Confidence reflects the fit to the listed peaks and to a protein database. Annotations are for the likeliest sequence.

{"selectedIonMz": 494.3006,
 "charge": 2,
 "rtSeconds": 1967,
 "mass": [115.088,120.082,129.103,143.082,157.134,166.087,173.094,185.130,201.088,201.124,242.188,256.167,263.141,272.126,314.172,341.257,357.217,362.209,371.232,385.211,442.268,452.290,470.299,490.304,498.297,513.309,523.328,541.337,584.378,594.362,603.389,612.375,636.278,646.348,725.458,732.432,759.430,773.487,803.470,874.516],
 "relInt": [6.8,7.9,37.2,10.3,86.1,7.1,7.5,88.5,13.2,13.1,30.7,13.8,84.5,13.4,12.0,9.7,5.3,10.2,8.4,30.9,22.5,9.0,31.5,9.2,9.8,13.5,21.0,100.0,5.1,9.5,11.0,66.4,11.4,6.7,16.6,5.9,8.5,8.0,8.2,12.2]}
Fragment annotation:
m/z 166.087: y1+
m/z 263.141: y2+
m/z 362.209: y3+
m/z 490.304: y4+
m/z 603.389: y5+
m/z 732.432: y6+
m/z 803.470: y7+
m/z 185.130: b2+
m/z 256.167: b3+
m/z 385.211: b4+
m/z 498.297: b5+
m/z 725.458: b7+
m/z 157.134: a2+
m/z 357.217: a4+
m/z 470.299: a5+
m/z 115.088: int. AA-CO
m/z 143.082: int. AA
m/z 173.094: int. AE-CO
m/z 201.088: int. AE
m/z 242.188: int. LK
m/z 272.126: int. AAE
m/z 314.172: int. AEL
m/z 341.257: int. LKV
m/z 371.232: int. ELK
m/z 442.268: int. AELK
m/z 120.082: immonium F
Peptide candidates:
#1 IAAELKVPF (high)
PTMs: none
Formula: C48H78N10O12
Matched intensity: 64%
Bonds covered: 7 of 8
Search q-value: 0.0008
Protein: NADH-quinone oxidoreductase subunit E (SAMN02745219_03255, A0A1M6LVU2)
Specificity: one end was not made by the enzyme
Order not fixed by the main ion series: I1-A2

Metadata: Sample from Desulfofundulus sp. TPOSR. Conditions of this sample: strain: TPOSR (DSM 110707); genome: GCF_011393055.1; material: cells; treatment: methanol (20 mM) as electron donor; time: mid-exponential phase. The proteins underwent trypsin digestion. Spectra were recorded on Orbitrap Exploris 480 using HCD fragmentation.